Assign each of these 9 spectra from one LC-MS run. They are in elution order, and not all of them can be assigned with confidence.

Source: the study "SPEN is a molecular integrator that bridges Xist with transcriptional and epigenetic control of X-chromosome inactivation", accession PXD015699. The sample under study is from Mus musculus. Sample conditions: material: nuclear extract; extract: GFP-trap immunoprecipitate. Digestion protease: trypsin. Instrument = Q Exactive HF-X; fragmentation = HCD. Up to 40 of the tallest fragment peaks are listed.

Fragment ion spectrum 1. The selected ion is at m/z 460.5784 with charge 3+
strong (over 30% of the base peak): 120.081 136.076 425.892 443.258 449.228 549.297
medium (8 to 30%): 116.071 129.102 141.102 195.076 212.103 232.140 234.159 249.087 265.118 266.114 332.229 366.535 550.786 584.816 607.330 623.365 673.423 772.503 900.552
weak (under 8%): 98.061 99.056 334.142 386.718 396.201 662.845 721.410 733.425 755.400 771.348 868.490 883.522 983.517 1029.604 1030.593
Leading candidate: NPAPDLCIQRPR, probability 90%
Explained peaks: {"b2-NH3": 195.076, "b2": 212.103, "b3-NH3": 266.114, "y9(3+)": 366.535, "y6(2+)": 386.718, "y7(2+)": 443.258, "y9(2+)": 549.297, "y10(2+)": 584.816, "y6-NH3": 755.400, "y7-NH3": 868.490, "y8-NH3": 983.517}

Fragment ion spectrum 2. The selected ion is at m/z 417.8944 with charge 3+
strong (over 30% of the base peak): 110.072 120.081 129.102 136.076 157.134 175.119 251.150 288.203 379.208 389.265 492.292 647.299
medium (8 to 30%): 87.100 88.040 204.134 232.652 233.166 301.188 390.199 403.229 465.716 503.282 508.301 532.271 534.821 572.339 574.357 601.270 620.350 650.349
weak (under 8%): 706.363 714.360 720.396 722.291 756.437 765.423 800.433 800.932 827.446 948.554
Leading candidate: LHQLLDEDLR, probability 99%
Explained peaks: {"imm(D)": 88.040, "imm(H)": 110.072, "y1": 175.119, "b2": 251.150, "y2": 288.203, "b3": 379.208, "y3": 403.229, "b4": 492.292, "y4": 532.271, "y5": 647.299}

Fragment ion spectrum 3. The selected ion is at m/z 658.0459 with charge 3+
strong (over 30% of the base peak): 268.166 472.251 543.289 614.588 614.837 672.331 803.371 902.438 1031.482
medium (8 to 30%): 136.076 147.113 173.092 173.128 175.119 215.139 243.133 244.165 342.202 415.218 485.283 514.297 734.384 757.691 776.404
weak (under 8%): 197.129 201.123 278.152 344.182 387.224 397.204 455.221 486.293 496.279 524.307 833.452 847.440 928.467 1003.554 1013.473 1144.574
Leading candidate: KVKDGQLTVGLVGYPNVGK, probability 90%
Explained peaks: {"imm(Y)": 136.076, "y1": 147.113, "y5": 514.297, "y7": 734.384, "y8": 833.452, "y10": 1003.554}
Probable second peptide in the scan: ATLEVMEAPAER, 2+, precursor 658.83. Ions: b2 173.092, y1 175.119, b4 415.218, y4 472.251, y5 543.289, y6 672.331, y7 803.371, y8 902.438, y9 1031.482

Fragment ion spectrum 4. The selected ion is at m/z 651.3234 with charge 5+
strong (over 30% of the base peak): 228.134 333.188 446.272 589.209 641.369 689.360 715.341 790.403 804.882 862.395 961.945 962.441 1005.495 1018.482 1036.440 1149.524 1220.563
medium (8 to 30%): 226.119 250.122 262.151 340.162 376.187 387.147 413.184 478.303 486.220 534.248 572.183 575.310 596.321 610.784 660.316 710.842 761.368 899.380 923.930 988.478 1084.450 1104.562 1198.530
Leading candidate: SAQEHQGMASGLEGTARPNILVSQTNELASR, probability 90%
Explained peaks: {"y2": 262.151, "y3": 333.188, "y4": 446.272, "y5": 575.310, "y6": 689.360, "y7": 790.403, "b19(2+)": 961.945, "b19(2+) isotope": 962.441, "y9-NH3": 988.478, "y9": 1005.495, "b20(2+)": 1018.482, "b11": 1084.450, "y10": 1104.562}
Probable second peptide in the scan: NLDSTTVAIHDEEIYCK, 3+, precursor 650.97. Ions: b2 228.134, y2 250.122, y3 413.184, y7 899.380, y8 1036.440, y9 1149.524, y10 1220.563

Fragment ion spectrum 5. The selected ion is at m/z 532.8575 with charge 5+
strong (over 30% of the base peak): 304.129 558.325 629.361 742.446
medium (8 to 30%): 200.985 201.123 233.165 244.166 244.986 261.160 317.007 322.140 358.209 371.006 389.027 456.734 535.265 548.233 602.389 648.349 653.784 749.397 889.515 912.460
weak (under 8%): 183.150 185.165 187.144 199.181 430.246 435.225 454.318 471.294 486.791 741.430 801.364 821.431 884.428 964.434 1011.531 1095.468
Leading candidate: MYSHPLHNDPNLETVYTLCERK, probability 90%
Explained peaks: {"y7(2+)": 456.734, "y4": 535.265, "b9(2+)": 548.233, "y5": 648.349, "b11(2+)": 653.784, "y6": 749.397, "y7": 912.460, "y8": 1011.531, "b9": 1095.468}
Probable second peptide in the scan: SSFLASLNPK, 2+, precursor 532.29. Ions: y2 244.166, b3 322.140, y3 358.209, b4 435.225, y4 471.294, y5 558.325, y6 629.361, y7 742.446, y8 889.515

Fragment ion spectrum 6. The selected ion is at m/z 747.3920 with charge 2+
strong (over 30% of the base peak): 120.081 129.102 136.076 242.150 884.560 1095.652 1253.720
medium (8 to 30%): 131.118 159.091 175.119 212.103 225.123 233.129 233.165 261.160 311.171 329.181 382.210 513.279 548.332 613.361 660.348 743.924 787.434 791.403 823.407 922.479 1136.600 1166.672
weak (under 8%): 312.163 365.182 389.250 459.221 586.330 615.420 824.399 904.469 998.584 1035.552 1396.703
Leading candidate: PPYTIVYFPSPGR, probability 99%
Explained peaks: {"imm(F)": 120.081, "imm(Y)": 136.076, "y1": 175.119, "y3-NH3": 312.163, "b4": 459.221, "y5": 513.279, "y6": 660.348, "y7": 823.407, "y8-H2O": 904.469, "y8": 922.479, "y9": 1035.552, "y10": 1136.600, "y12": 1396.703}
Probable second peptide in the scan: LQSAPNPTALLTLR, 2+, precursor 747.94. Ions: b2 242.150, b3 329.181, y3 389.250, y5 615.420, y10 1095.652, y12 1253.720

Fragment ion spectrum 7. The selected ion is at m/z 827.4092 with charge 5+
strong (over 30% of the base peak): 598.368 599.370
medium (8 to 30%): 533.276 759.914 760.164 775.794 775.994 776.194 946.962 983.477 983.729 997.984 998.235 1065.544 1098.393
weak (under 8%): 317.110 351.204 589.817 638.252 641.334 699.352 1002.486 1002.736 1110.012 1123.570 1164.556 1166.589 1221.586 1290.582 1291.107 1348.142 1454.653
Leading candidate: GSDGPSHESEDFPRPLVTLPGRQPQQRPWWTGWFGK, probability 60%
Explained peaks: {"b4": 317.110, "y3": 351.204, "b7": 638.252, "b19-H2O(2+)": 1002.486, "b11": 1098.393, "y9": 1164.556, "b22(2+)": 1166.589, "b23-H2O(2+)": 1221.586}

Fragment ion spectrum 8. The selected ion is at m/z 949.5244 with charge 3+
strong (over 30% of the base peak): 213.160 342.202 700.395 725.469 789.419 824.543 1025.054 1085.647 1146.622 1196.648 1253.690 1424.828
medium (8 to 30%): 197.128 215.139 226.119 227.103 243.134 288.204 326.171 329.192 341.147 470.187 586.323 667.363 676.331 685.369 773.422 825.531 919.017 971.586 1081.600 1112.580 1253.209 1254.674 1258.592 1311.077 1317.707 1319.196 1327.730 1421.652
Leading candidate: VLEITELPDGITRVEAEKLFGELFK, probability 90%
Explained peaks: {"b2": 213.160, "int(LPD)": 326.171, "b3": 342.202, "b6-H2O": 667.363, "b6": 685.369, "y16(2+)": 919.017, "y18(2+)": 1025.054, "y19(2+)": 1081.600, "y21(2+)": 1196.648, "y23(2+)": 1317.707}
Probable second peptide in the scan: VSDKVM[+15.9949]IPQDEYPEINFVGLLIGPR, 3+, precursor 949.16. Ions: y3 329.192, b6 676.331, y7 725.469, b7 789.419, y10 1085.647, b11 1258.592, y13 1424.828

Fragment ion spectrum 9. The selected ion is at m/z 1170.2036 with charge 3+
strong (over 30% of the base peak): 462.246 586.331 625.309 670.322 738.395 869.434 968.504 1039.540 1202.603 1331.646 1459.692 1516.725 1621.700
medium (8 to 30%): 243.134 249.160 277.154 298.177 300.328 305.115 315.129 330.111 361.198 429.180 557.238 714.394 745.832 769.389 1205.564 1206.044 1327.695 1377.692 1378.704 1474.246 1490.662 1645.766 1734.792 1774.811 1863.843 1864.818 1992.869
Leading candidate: YIEQATVHSSMNEMLEEGQEYAVMLYTWR, probability 99%
Explained peaks: {"int(IE)": 243.134, "a2": 249.160, "b2": 277.154, "int(EGQ)": 315.129, "y2": 361.198, "y3": 462.246, "y4": 625.309, "y5": 738.395, "b13(2+)": 745.832, "y6": 869.434, "y7": 968.504, "y8": 1039.540, "y9": 1202.603, "y10": 1331.646, "y11": 1459.692, "b13": 1490.662, "y12": 1516.725, "b14": 1621.700, "y13": 1645.766, "b15": 1734.792, "y14": 1774.811, "b17": 1992.869}